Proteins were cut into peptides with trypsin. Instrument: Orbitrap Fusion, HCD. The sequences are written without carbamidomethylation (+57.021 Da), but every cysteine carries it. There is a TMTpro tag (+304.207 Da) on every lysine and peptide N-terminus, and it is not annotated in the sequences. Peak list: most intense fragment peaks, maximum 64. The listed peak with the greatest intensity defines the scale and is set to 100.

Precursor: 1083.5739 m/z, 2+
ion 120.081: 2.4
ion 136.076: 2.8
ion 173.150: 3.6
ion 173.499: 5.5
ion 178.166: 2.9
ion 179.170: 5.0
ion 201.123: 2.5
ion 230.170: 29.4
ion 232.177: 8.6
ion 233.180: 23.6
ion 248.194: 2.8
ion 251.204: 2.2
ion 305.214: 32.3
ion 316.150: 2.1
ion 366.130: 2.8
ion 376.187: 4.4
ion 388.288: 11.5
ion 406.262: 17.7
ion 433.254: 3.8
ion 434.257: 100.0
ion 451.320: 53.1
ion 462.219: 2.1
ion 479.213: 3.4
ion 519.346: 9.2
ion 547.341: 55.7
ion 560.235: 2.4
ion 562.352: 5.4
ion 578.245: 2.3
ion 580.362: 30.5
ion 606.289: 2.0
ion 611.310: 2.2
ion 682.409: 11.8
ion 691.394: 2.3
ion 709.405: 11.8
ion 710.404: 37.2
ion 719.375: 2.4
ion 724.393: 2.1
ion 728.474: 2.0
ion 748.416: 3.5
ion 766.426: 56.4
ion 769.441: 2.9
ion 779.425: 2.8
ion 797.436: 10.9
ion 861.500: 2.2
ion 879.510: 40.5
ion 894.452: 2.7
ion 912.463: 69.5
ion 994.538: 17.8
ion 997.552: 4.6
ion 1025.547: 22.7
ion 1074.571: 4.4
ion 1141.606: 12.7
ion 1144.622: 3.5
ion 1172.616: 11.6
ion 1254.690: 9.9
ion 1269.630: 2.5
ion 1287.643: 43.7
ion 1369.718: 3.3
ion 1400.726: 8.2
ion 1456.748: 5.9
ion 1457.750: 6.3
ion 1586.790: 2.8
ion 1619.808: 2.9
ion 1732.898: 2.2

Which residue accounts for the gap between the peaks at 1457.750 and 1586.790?
Observed 129.040, residue mass 129.043, matched to glutamate (E).

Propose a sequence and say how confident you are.
ELYSDLFDIGEEK
Confidence in the match: 0.99

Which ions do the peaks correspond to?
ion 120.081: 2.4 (imm F)
ion 136.076: 2.8 (imm Y)
ion 173.150: 3.6 (?)
ion 173.499: 5.5 (?)
ion 178.166: 2.9 (?)
ion 179.170: 5.0 (?)
ion 201.123: 2.5 (?)
ion 230.170: 29.4 (?)
ion 232.177: 8.6 (?)
ion 233.180: 23.6 (?)
ion 248.194: 2.8 (?)
ion 251.204: 2.2 (?)
ion 305.214: 32.3 (whole tag)
ion 316.150: 2.1 (internal SDL)
ion 366.130: 2.8 (internal YSD)
ion 376.187: 4.4 (internal DLF)
ion 388.288: 11.5 (?)
ion 406.262: 17.7 (a1+)
ion 433.254: 3.8 (?)
ion 434.257: 100.0 (b1+)
ion 451.320: 53.1 (y1+)
ion 462.219: 2.1 (?)
ion 479.213: 3.4 (internal LYSD)
ion 519.346: 9.2 (a2+)
ion 547.341: 55.7 (b2+)
ion 560.235: 2.4 (?)
ion 562.352: 5.4 (y2-H2O+)
ion 578.245: 2.3 (?)
ion 580.362: 30.5 (y2+)
ion 606.289: 2.0 (?)
ion 611.310: 2.2 (?)
ion 682.409: 11.8 (a3+)
ion 691.394: 2.3 (y3-H2O+)
ion 709.405: 11.8 (y3+)
ion 710.404: 37.2 (b3+)
ion 719.375: 2.4 (?)
ion 724.393: 2.1 (?)
ion 728.474: 2.0 (?)
ion 748.416: 3.5 (y4-H2O+)
ion 766.426: 56.4 (y4+)
ion 769.441: 2.9 (a4+)
ion 779.425: 2.8 (b4-H2O+)
ion 797.436: 10.9 (b4+)
ion 861.500: 2.2 (y5-H2O+)
ion 879.510: 40.5 (y5+)
ion 894.452: 2.7 (b5-H2O+)
ion 912.463: 69.5 (b5+)
ion 994.538: 17.8 (y6+)
ion 997.552: 4.6 (a6+)
ion 1025.547: 22.7 (b6+)
ion 1074.571: 4.4 (prec-H2O++)
ion 1141.606: 12.7 (y7+)
ion 1144.622: 3.5 (a7+)
ion 1172.616: 11.6 (b7+)
ion 1254.690: 9.9 (y8+)
ion 1269.630: 2.5 (b8-H2O+)
ion 1287.643: 43.7 (b8+)
ion 1369.718: 3.3 (y9+)
ion 1400.726: 8.2 (b9+)
ion 1456.748: 5.9 (y10+)
ion 1457.750: 6.3 (b10+)
ion 1586.790: 2.8 (b11+)
ion 1619.808: 2.9 (y11+)
ion 1732.898: 2.2 (y12+)

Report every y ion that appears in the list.
y1, y2, y3, y4, y5, y6, y7, y8, y9, y10, y11 and y12.

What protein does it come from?
cAMP and cAMP-inhibited cGMP 3',5'-cyclic phosphodiesterase 10A (Pde10a, Q9QYJ6), residues 308 to 320.